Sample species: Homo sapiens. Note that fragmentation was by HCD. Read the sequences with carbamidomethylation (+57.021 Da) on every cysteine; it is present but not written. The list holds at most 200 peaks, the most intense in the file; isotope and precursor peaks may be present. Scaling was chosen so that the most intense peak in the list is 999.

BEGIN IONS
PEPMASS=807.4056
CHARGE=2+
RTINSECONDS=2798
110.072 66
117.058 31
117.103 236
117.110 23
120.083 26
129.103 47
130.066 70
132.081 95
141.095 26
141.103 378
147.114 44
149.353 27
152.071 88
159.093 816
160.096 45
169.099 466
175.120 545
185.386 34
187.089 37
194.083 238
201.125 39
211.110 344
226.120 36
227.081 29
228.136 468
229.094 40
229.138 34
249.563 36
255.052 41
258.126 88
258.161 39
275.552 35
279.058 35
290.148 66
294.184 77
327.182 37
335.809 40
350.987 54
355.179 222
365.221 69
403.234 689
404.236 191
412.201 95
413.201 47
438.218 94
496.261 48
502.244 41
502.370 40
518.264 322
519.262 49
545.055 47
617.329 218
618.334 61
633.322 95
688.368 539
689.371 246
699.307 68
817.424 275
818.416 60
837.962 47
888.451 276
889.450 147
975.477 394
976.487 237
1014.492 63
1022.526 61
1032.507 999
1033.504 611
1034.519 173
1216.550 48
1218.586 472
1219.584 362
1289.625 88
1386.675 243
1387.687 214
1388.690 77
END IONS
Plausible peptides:
1. VQPAWGSAEAVDIDR - 99%
Molecular formula: C70H108N20O24
Calculated monoisotopic mass: 1612.7845 Da
Backbone bonds with an ion: 12 of 14
From protein: Mitochondrial-processing peptidase subunit alpha (PMPCA, Q10713)
Species: Homo sapiens
Fragment ions: 175.12 y1+ +R, 290.15 y2+ +D, 403.23 y3+ +I, 518.26 y4+ +D, 617.33 y5+ +V, 688.37 y6+ +A, 888.45 y8+ +AE, 975.48 y9+ +S, 1032.51 y10+ +G, 1218.59 y11+ +W, 1289.63 y12+ +A, 1386.68 y13+ +P, 228.14 b2+ +VQ, 1014.49 y10-H2O+, 211.11 b2-NH3+, 141.10 int. PA-CO, 169.10 int. PA, 226.12 int. QP, 258.13 int. AW, 355.18 int. PAW, 412.20 int. PAWG, 159.09 imm W, 160.10 imm W iso1, 229.14 b2+ iso1, 404.24 y3+ iso1, 413.20 int. PAWG iso1, 618.33 y5+ iso1, 689.37 y6+ iso1, 889.45 y8+ iso1, 976.49 y9+ iso1, 1033.50 y10+ iso1, 1219.58 y11+ iso1, 1387.69 y13+ iso1, 1388.69 y13+ iso2